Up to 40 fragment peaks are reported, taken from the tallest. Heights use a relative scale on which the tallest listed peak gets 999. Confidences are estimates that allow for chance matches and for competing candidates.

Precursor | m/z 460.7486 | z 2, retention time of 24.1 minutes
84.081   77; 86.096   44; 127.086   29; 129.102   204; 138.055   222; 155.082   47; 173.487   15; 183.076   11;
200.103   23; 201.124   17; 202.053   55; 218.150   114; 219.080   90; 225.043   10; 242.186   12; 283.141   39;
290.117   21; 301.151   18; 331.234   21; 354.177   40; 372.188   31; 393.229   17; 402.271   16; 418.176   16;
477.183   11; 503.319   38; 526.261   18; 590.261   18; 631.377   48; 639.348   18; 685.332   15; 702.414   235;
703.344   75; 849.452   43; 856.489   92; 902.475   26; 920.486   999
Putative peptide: AM(ox)AQTAIKA
Assignment confidence: secure, 99%
Elemental formula: C38H69N11O13S
Mass error: +3.2 ppm
Explained intensity: 74%
Bonds covered: 7 of 8
Protein's organism: Homo sapiens
Neutral mass: 919.483 Da
Identified fragments: y_2 +KA = 218.150, y_3 +I = 331.234, y_4 +A = 402.271, y_5 +T = 503.319, y_6 +Q = 631.377, y_7 +A = 702.414, y_8 +M(ox) = 849.452, b_2 +AM(ox) = 219.080, b_3 +A = 290.117, b_4 +Q = 418.176, b_6 +TA = 590.261, b_7 +I = 703.344, y_2-NH3 = 201.124, b_2-CH4SO = 155.082, b_4-CH4SO = 354.177, b_6-CH4SO = 526.261, b_7-CH4SO = 639.348, b_7-H2O = 685.332, prec = 920.486, int. AQT-H2O = 283.141, int. AQT = 301.151, int. AQTA = 372.188, K-NH3 immonium = 84.081, L/I immonium = 86.096

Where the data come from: The sample comes from Homo sapiens. The sample: run type: fraction series; strain: SK-N-MC expressing HLA-A*02:01; material: cells; health: Ewing sarcoma; treatment: untreated; extract: HLA class I peptides (bb7.2 immunoprecipitation); fraction: 1. No digest: the peptides were measured without adding a protease. Acquisition was done on Orbitrap Fusion.